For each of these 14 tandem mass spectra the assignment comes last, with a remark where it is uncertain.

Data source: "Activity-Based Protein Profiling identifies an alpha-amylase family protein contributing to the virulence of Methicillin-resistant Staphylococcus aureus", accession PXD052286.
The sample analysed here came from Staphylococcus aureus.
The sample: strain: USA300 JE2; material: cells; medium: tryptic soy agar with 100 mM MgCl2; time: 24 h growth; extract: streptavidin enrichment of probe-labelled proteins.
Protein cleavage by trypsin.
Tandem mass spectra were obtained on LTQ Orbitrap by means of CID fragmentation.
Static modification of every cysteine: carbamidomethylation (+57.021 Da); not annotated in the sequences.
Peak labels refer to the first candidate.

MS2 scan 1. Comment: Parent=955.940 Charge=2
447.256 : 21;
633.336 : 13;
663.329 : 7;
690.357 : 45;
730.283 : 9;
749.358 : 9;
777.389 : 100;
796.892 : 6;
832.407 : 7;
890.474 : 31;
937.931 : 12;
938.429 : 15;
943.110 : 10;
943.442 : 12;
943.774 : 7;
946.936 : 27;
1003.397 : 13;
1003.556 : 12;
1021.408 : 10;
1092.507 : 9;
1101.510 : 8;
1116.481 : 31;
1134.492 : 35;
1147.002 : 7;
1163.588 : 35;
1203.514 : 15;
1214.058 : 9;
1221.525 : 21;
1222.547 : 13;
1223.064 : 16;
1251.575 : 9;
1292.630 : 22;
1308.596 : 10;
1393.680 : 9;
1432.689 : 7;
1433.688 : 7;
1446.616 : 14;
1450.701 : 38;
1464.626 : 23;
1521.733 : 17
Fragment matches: none
Suggested sequence: none found

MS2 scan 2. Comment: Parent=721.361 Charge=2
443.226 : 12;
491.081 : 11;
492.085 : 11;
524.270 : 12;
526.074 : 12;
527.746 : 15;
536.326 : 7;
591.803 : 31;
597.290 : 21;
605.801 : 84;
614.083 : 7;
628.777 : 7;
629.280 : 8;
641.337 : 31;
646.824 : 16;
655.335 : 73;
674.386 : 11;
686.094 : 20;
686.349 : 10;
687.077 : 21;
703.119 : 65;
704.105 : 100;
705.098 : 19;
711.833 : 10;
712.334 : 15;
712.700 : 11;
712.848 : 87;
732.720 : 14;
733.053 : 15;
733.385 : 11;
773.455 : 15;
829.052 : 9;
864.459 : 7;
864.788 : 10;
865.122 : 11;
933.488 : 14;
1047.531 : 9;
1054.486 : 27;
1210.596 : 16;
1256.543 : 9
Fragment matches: none
Suggested sequence: not identified

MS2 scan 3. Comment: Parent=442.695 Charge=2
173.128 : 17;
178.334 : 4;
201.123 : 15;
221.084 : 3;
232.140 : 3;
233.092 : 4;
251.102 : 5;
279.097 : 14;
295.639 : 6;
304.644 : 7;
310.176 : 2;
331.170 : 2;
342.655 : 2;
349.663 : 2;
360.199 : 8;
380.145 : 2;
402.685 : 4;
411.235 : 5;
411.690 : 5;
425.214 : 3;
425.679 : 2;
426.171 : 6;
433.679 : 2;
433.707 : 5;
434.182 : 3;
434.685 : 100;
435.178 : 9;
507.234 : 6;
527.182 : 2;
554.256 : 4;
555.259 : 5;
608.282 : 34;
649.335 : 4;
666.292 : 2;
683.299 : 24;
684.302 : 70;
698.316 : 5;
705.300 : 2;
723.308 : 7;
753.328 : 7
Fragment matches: none
Suggested sequence: no peptide assigned

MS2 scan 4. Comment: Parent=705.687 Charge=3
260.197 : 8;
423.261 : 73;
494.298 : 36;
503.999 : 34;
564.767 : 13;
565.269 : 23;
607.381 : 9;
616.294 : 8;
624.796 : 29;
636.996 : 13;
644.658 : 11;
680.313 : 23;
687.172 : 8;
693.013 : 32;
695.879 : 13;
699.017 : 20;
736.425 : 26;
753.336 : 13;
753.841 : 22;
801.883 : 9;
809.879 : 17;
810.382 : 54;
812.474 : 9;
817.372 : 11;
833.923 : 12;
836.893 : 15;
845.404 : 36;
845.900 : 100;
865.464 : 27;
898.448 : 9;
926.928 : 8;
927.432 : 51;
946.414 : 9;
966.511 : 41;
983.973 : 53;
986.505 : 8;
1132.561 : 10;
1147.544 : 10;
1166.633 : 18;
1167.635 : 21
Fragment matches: none
Suggested sequence: no confident match

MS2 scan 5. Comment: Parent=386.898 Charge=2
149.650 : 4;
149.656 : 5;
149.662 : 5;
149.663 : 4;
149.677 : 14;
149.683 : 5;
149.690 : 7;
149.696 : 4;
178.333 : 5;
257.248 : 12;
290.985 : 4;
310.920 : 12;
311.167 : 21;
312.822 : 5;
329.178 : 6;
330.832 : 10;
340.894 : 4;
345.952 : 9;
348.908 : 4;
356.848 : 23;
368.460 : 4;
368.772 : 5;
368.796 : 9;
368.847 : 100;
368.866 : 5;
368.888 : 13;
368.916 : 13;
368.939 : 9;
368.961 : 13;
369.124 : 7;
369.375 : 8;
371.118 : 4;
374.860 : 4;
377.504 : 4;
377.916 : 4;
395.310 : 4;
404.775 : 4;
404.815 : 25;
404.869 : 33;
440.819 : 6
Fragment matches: none
Suggested sequence: no reliable match

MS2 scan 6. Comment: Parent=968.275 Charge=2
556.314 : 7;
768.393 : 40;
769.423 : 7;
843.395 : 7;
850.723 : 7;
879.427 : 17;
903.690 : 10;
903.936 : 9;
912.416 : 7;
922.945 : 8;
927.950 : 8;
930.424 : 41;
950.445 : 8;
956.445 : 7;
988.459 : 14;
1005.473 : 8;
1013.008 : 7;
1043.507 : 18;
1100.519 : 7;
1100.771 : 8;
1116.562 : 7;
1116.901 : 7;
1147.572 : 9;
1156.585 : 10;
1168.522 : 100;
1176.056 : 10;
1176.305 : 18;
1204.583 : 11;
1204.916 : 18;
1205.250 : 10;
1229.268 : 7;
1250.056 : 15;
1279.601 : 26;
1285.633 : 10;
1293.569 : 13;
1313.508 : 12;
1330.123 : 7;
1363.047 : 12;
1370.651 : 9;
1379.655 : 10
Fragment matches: none
Suggested sequence: no confident match

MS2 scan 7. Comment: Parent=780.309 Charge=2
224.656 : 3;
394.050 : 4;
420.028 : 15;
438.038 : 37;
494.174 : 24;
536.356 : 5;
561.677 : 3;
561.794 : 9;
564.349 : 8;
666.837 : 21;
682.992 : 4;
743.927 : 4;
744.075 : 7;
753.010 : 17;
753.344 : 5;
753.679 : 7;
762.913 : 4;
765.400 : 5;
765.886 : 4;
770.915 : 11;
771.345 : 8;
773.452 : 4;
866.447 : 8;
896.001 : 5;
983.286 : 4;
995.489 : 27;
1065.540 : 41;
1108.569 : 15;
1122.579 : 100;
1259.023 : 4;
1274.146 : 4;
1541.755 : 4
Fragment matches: none
Suggested sequence: no confident match

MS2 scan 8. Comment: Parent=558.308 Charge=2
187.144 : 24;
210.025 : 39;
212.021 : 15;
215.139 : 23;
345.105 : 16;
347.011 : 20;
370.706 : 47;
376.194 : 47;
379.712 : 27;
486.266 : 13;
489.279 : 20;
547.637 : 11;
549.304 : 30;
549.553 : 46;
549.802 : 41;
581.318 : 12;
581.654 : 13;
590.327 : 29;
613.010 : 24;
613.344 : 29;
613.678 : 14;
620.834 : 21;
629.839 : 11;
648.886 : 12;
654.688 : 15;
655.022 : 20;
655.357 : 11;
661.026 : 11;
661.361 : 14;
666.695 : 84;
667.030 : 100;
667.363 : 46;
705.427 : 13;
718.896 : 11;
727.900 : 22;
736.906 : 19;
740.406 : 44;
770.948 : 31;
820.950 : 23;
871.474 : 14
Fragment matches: none
Suggested sequence: unknown

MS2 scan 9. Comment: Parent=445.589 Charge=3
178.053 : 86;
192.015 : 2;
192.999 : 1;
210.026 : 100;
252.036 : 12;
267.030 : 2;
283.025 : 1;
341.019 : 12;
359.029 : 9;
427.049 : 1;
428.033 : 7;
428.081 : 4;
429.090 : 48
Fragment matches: none
Suggested sequence: none found

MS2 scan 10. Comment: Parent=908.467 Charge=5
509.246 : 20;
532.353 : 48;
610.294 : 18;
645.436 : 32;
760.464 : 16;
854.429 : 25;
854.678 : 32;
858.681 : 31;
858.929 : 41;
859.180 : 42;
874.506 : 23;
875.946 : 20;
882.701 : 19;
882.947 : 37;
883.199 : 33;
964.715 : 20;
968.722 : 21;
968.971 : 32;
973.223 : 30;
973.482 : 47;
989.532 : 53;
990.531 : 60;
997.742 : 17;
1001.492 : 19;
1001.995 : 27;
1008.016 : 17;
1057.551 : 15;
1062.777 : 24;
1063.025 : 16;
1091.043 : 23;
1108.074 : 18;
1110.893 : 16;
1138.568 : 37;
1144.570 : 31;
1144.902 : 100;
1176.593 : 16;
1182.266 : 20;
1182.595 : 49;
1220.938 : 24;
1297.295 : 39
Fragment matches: none
Suggested sequence: unassigned

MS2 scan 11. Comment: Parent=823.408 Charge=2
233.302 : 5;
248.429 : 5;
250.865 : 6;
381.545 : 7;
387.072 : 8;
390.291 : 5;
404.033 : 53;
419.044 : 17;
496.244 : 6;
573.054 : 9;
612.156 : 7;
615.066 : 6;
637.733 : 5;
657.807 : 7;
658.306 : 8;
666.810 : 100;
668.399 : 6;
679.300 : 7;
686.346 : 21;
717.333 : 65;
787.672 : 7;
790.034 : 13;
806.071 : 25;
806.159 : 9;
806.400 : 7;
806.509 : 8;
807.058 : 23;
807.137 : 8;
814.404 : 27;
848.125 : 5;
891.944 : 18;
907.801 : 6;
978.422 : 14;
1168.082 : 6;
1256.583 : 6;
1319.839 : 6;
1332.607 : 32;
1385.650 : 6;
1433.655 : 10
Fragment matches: 978.42 -> y9; 1332.61 -> y13; 666.81 -> y13^2; 1433.66 -> y14; 717.33 -> y14^2; 668.40 -> b7; 657.81 -> y13-H2O^2; 814.40 -> precursor-H2O^2; 658.31 -> y13-H2O^2+i
Suggested sequence: IVTPGTVMEQGGVDDK
Chance of being right: 0.60
Next best: another sequence or form 0.40

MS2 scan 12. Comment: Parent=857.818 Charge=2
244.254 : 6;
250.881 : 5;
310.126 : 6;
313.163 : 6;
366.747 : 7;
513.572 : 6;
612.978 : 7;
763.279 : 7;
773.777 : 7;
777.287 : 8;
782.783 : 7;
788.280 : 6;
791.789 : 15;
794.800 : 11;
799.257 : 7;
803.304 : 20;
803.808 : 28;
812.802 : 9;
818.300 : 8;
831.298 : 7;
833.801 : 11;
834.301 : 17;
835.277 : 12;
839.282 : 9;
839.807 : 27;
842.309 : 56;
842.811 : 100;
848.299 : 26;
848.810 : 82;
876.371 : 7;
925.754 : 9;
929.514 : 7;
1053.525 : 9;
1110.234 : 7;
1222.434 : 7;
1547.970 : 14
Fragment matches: none
Suggested sequence: unidentified

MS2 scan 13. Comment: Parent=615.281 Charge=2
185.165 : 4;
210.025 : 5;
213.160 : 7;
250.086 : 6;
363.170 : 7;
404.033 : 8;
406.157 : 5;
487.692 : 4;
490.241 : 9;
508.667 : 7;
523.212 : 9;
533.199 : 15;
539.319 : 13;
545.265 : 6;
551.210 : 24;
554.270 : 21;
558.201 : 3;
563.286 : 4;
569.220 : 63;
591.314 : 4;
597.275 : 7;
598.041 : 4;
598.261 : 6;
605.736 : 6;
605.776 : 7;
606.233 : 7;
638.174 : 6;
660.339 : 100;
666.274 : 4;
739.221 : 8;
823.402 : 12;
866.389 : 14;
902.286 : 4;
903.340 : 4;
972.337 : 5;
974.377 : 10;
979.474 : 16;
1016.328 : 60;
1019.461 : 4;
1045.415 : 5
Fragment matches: none
Suggested sequence: unassigned

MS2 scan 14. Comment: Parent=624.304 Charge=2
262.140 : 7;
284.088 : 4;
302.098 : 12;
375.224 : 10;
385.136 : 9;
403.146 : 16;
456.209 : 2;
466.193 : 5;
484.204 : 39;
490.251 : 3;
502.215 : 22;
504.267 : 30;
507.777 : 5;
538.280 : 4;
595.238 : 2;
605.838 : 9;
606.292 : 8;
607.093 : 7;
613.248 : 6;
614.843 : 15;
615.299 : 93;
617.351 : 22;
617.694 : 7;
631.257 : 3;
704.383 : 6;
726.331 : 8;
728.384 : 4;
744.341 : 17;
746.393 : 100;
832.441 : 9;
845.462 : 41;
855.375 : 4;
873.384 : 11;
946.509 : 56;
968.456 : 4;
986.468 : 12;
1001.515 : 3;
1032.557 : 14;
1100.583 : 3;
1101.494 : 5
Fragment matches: 504.27 -> y4; 617.35 -> y5; 631.26 -> b6; 744.34 -> b7; 1101.49 -> b10; 613.25 -> b6-H2O; 726.33 -> b7-H2O; 615.30 -> precursor-H2O^2
Suggested sequence: ETEDVGIDIEK
Chance of being right: 0.30
Next best: another sequence or form 0.70